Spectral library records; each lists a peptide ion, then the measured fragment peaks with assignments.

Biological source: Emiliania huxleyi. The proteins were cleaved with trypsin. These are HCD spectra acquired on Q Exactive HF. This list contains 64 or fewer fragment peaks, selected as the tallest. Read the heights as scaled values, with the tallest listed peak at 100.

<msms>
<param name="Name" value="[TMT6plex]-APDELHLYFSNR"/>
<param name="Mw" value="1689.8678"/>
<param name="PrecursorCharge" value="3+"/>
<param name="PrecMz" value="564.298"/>
<moz>110.072 230.170 642.330 513.287 376.276 301.207 447.313 175.119 686.326 755.414 531.241 799.410 120.081 248.181 273.212 560.397 251.150 223.156 158.093 136.076 727.419 523.262 614.335 446.740 809.389 272.135 493.269 188.160 112.087 283.144 173.150 213.087 342.130 359.168 178.134 463.308 345.197 722.356 651.318 247.197 176.160 234.124 186.153 360.206 326.098 255.145 116.071 249.160 277.155 235.108 491.204 376.194 396.203 342.141 791.378 936.468 202.082 386.260 255.109 115.087 458.281 506.236 464.722 212.103</moz>
<intensity>100 64 44 37 34 29 27 23 23 21 16 16 15 14 12 11 11 11 10 9 8 8 8 7 5 5 5 5 5 5 5 5 4 4 4 4 4 4 4 4 4 4 4 4 3 3 3 3 3 3 3 3 3 3 3 3 3 3 3 3 3 3 3 3</intensity>
<label>"H immonium" "tag ion" "b4" "b3" "" "b1" "" "y1" "y5" "b5" "" "y6" "F immonium" "" "a1" "" "int LH" "int LH-28" "y1-17" "Y immonium" "a5" "y4" "a4" "b6(2+)" "" "y2-17" "" "" "R-17 immonium" "" "" "int PD" "int PDE" "y3-17" "" "" "" "" "" "" "" "" "" "" "" "" "" "int LY-28" "int LY" "int FS" "" "y3" "" "" "" "y7" "int SN" "" "" "" "" "y4-17" "" ""</label>
</msms>
Confidence: very strong, 99%

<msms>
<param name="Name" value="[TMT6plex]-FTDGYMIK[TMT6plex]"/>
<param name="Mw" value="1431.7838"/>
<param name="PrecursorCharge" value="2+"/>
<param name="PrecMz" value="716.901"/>
<moz>230.171 376.276 345.197 685.481 136.076 273.213 188.160 593.313 248.181 173.150 589.334 475.345 186.153 618.346 402.219 504.244 176.160 315.260 175.119 343.255 329.239 617.328 120.081 229.167 359.214 646.340 588.310 658.398 247.197 141.103 447.313 643.353 331.218 729.379 747.388 840.487 457.298 349.244 169.098 377.239 719.395 489.360 944.439 301.244 374.224 813.399 358.229 528.335 183.149 447.223 442.323 317.202 226.119 110.072 957.525 175.156 650.335 658.361 217.134 759.445 331.255 703.361 155.082 521.293</moz>
<intensity>100 37 17 15 14 10 9 9 8 8 8 8 8 8 7 6 6 6 6 6 6 5 5 5 5 5 4 4 4 4 4 4 4 4 4 4 4 4 3 3 3 3 3 3 3 3 3 3 3 3 3 3 3 3 3 3 3 3 3 2 2 2 2 2</intensity>
<label>"tag ion" "y1" "" "" "Y immonium" "" "" "b3" "" "" "" "" "" "" "" "" "" "" "" "" "" "" "F immonium" "" "" "" "" "" "" "" "" "" "" "" "" "y5" "" "a1" "" "b1" "" "y2" "b6" "" "" "b5" "" "" "" "" "" "" "" "" "" "" "b4" "" "" "" "" "" "" ""</label>
</msms>
Confidence: very strong, 99%

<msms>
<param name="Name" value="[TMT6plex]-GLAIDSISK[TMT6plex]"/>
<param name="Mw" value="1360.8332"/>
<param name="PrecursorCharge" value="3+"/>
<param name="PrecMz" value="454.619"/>
<moz>463.308 471.313 400.276 230.170 376.276 699.424 584.397 173.129 287.192 372.281 248.181 443.318 768.445 576.392 556.402 786.456 462.304 185.056 270.145 470.310 229.118 156.077 487.272 201.123 663.426 298.139 203.066 157.061 173.150 138.091 155.118 175.071 445.297 176.160 139.050 120.081 252.134 601.424 186.153 377.239 399.273 188.160 183.113 175.119 229.167 473.292 259.197 459.246 301.207 224.140 157.134</moz>
<intensity>100 73 34 31 29 18 18 14 12 12 9 8 8 5 5 5 4 4 4 3 3 3 3 3 3 2 2 2 2 2 2 2 2 2 2 2 2 2 2 2 2 2 2 2 2 2 2 1 1 1 1</intensity>
<label>"y2" "b3" "b2" "tag ion" "y1" "b5" "b4" "int SI-28" "b1" "a2" "" "a3" "b6-18" "y3" "a4" "b6" "" "int DS-18" "" "" "int ID" "" "" "int SI" "y4" "" "int DS" "" "" "" "" "int DS-28" "y2-18" "" "" "" "" "" "" "" "" "" "int SI-18" "" "" "" "a1" "" "" "" ""</label>
</msms>
Confidence: very strong, 99%

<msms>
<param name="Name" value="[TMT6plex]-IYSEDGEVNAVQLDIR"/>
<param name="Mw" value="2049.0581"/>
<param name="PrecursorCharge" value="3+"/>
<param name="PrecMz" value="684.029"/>
<moz>230.170 288.203 376.276 175.119 136.076 343.255 643.434 158.093 120.081 527.303 315.260 248.181 386.260 1023.484 650.335 699.497 506.319 837.419 102.055 187.071 546.381 626.362 359.213 214.119 170.045 186.153 640.387 110.072 183.113 487.272 489.361 188.160 644.373 331.218 240.134 622.341 285.156 271.177 183.149 593.350 226.155 173.150 743.441 894.442 928.521 201.124 159.092 197.129 722.392 473.329 186.088 141.066 156.113 749.404 116.071 766.503 176.160 403.230 442.323 211.144 229.167 358.265 814.479 235.119</moz>
<intensity>100 70 34 33 27 24 15 13 13 12 12 11 11 11 10 10 9 9 9 9 8 8 8 8 8 7 7 7 7 7 7 7 7 7 7 7 6 6 6 6 6 6 5 5 5 5 5 5 5 5 5 5 4 4 4 4 4 4 4 4 4 4 4 4</intensity>
<label>"tag ion" "y2" "" "y1" "Y immonium" "b1" "" "y1-17" "" "" "a1" "" "" "b7" "" "" "b2" "b5" "E immonium" "" "" "y5-18" "" "" "" "" "" "" "" "" "" "" "y5" "" "" "" "int VNA" "y2-17" "" "b3" "" "" "y6" "b6" "y8" "" "" "" "b4" "" "" "" "" "" "" "" "" "y3" "" "" "" "" "y7" ""</label>
</msms>
Confidence: very strong, 99%

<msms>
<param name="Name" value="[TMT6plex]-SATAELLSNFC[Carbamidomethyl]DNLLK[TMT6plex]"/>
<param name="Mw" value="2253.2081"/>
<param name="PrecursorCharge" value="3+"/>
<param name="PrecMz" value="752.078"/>
<moz>376.276 230.171 489.360 689.367 120.081 159.092 802.452 136.076 560.325 489.288 175.119 248.181 388.240 447.314 229.155 602.445 301.208 915.534 343.254 201.124 183.150 458.283 661.372 215.139 271.129 349.151 820.389 232.141 211.145 201.087 165.103 166.087 317.202 197.129 390.108 400.276 315.260 401.730 155.082 157.097 202.082 102.055 329.239 188.160 132.081 176.160 967.457 169.134 169.097 185.056 375.273 185.093 186.153 103.055 230.077 774.455 183.113 386.260 518.351 133.043 621.345 234.124 229.167 471.277</moz>
<intensity>100 85 76 67 51 39 33 17 16 14 14 11 11 10 10 9 9 9 8 7 7 7 7 7 7 7 6 6 6 6 6 6 6 6 6 6 6 6 5 5 5 5 5 5 5 5 5 5 5 5 5 5 5 5 5 5 4 4 4 4 4 4 4 4</intensity>
<label>"y1" "tag ion" "y2" "b5" "F immonium" "" "b6" "" "b4" "b3" "" "" "b2" "" "" "y3" "" "b7" "" "int LS" "" "" "a5" "" "" "int SNF" "" "" "" "int AE" "" "" "b1" "" "int C[Carbamidomethyl]DN" "" "" "" "" "" "int SN" "E immonium" "" "" "" "" "" "" "" "" "" "" "" "" "int DN" "a6" "int LS-18" "" "" "C(cam) immonium" "" "" "" "b3-18"</label>
</msms>
Confidence: very strong, 99%

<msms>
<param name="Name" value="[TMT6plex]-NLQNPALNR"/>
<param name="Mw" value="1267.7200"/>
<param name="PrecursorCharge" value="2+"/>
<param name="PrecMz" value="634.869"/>
<moz>230.170 175.119 344.213 699.399 248.181 585.356 457.298 158.093 570.336 272.135 169.097 376.276 188.160 429.303 316.218 186.153 173.150 212.103 301.244 1111.601 301.207 350.203 867.488 176.160 273.213 553.310 925.522 1114.611 110.072 474.324 329.239 255.109 141.102 1113.612 396.225 116.071 112.087 359.213 229.167 602.861 247.197 195.077 626.354 282.181 289.162 684.380 368.193 398.730 226.082 671.404 228.134 331.218 238.082 283.140 536.282 557.361 682.372 812.439 463.308 602.402 157.072 385.219 293.182 157.109</moz>
<intensity>100 43 42 32 29 23 20 14 13 12 11 11 11 11 10 10 10 8 8 8 8 8 8 8 8 8 7 7 6 6 6 6 6 6 6 6 6 5 5 5 5 5 5 5 5 5 5 4 4 4 4 4 4 4 4 4 4 4 4 4 4 4 3 3</intensity>
<label>"tag ion" "y1" "b1" "b4" "" "b3" "b2" "y1-17" "y5" "y2-17" "int PA" "" "" "a2" "a1" "" "" "int NP" "" "" "" "" "b6" "" "" "y5-17" "y8" "" "" "" "" "" "int PA-28" "" "int NPAL" "" "R-17 immonium" "" "" "" "" "" "p-17(2+)" "int PAL" "y2" "y6" "" "" "" "a4" "int LN" "" "" "int NPA" "" "a3" "b4-17" "y7" "" "" "" "y3-17" "" "y1-18"</label>
</msms>
Confidence: very strong, 99%